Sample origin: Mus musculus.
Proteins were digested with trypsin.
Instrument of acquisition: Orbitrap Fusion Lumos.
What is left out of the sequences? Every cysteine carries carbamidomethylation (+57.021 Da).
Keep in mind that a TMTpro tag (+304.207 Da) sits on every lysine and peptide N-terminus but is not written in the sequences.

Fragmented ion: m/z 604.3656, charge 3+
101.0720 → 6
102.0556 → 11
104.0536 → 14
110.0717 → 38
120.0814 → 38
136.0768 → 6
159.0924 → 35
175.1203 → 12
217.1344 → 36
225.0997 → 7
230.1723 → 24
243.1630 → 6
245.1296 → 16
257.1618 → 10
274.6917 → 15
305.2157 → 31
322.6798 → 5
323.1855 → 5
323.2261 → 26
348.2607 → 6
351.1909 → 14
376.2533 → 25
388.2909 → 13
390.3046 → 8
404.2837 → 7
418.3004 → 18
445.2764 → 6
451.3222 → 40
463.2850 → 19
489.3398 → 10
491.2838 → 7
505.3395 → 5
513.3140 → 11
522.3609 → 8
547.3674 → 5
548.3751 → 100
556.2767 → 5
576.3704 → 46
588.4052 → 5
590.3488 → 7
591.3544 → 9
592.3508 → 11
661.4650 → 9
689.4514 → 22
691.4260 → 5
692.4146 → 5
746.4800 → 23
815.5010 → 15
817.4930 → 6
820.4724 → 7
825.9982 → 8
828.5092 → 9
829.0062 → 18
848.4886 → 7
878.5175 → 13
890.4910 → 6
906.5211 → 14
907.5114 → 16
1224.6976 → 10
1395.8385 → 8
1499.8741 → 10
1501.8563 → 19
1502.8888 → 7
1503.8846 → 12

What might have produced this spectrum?
ASLLGCPFLPK [0.99]

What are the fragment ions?
- 120.0814: imm F
- 274.6917: y2^2
- 305.2157: whole tag
- 348.2607: a1
- 376.2533: b1
- 445.2764: b2-H2O
- 451.3222: y1
- 463.2850: b2
- 548.3751: y2
- 576.3704: b3
- 661.4650: y3
- 689.4514: b4
- 746.4800: b5

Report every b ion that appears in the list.
b1, b2, b3, b4 and b5.

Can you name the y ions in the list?
y1, y2 and y3.

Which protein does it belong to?
Prickle-like protein 1 (Prickle1, Q3U5C7), residues 286 to 296.

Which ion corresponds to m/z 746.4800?
m/z 746.4800 represents b5, namely the first 5 residues (ASLLG), charge 1+.